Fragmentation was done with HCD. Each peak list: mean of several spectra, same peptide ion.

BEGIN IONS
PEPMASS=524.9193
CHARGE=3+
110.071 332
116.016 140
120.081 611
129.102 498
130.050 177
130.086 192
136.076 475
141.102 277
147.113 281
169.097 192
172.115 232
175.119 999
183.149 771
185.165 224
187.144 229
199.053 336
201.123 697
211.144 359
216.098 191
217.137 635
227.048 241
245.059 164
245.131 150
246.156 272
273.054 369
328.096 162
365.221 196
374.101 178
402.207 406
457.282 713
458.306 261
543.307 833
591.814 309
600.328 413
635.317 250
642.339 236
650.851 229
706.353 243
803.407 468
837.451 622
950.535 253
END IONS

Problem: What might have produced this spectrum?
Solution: C[+39.9949]ETNGDAIRDALVR
Estimated confidence: 99%
Next best: -

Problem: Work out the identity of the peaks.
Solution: 175.119 [y1] | 543.307 [y10++] | 457.282 [y8++] | 600.328 [y11++] | 273.054 [b2] | 591.814 [y11-NH3++] | 458.306 [y4] | 642.339 [y12-NH3++] | 650.851 [y12++] | 365.221 [y6++] | 374.101 [b3] | 245.059 [a2] | 116.016 [a1]